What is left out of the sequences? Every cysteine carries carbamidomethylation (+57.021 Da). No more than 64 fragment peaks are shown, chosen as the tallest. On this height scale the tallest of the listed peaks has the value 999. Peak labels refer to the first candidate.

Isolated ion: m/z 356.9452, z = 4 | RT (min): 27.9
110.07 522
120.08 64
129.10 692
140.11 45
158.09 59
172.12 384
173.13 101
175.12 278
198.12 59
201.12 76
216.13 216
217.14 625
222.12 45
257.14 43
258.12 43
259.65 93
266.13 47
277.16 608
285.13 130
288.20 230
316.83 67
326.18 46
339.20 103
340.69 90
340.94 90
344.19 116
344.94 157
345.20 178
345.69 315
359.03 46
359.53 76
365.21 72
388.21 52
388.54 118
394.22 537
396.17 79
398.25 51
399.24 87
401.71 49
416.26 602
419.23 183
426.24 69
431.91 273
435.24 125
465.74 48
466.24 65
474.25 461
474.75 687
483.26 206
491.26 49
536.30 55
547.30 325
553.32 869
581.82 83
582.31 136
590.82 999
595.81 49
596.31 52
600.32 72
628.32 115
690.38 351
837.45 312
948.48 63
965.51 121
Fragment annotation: 175.12 = y_1 +R, 288.20 = y_2 +L, 416.26 = y_3 +Q, 553.32 = y_4 +H, 277.16 = y_4²⁺, 690.38 = y_5 +H, 345.69 = y_5²⁺, 837.45 = y_6 +F, 419.23 = y_6²⁺, 965.51 = y_7 +Q, 483.26 = y_7²⁺, 547.30 = y_8²⁺ +K, 365.21 = y_8³⁺, 590.82 = y_9²⁺ +S, 394.22 = y_9³⁺, 431.91 = y_10³⁺ +I, 158.09 = y_1-NH3, 398.25 = y_3-H2O, 399.24 = y_3-NH3, 536.30 = y_4-NH3, 948.48 = y_7-NH3, 474.75 = y_7-NH3²⁺, 581.82 = y_9-H2O²⁺, 217.14 = a_2, 173.13 = internal IS-CO, 198.12 = internal SK-H2O, 201.12 = internal IS, 216.13 = internal SK, 257.14 = internal FH-CO, 266.13 = internal HQ, 285.13 = internal FH, 326.18 = internal SKQ-H2O, 344.19 = internal SKQ, 491.26 = internal SKQF, 110.07 = imm H, 120.08 = imm F
Ranking:
1) MISKQFHHQLR (prob. 0.99)
Mods: none
Molecular formula: C63H101N21O15S
Monoisotopic mass: 1423.7507 Da
Mass error: +0.7 ppm
Matched intensity: 72%

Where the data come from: Organism: Homo sapiens. The enzyme used for digestion was trypsin. The technique used to fragment the peptides was HCD.